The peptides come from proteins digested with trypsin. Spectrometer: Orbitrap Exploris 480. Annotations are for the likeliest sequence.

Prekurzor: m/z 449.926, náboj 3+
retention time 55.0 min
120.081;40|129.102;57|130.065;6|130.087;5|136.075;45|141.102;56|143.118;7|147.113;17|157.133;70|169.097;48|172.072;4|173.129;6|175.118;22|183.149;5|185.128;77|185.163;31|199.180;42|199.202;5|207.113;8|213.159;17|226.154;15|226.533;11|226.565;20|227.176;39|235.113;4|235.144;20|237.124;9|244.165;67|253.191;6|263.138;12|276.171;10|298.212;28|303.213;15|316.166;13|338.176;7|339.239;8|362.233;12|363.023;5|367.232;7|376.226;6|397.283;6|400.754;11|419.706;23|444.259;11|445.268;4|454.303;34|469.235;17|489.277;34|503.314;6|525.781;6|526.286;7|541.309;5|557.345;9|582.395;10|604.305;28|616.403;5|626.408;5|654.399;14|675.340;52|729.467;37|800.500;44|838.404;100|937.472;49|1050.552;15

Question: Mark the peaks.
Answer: y1 +R 175.118 | y2 +K 303.213 | y4 +GE 489.277 | y5 +D 604.305 | y6 +A 675.340 | y6(2+) 338.176 | y7 +Y 838.404 | y7(2+) 419.706 | y8 +V 937.472 | y8(2+) 469.235 | y9 +L 1050.552 | y9(2+) 525.781 | b2 +IA 185.128 | b3 +L 298.212 | a2 157.133 | internal LV-CO 185.163 | internal LL-CO 199.180 | internal LV 213.159 | internal LL 227.176 | internal VY-CO 235.144 | internal VY 263.138 | internal ALLV 397.283 | imm. Y 136.075 | y9(2+)+i 526.286

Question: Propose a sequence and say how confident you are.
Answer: {"IALLVYADGEKR": "99%"}

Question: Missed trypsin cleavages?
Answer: The sequence shows 1: after K11.

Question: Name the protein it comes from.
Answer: Large ribosomal subunit protein uL2 (rplB, H9UD94), residues 92 to 103.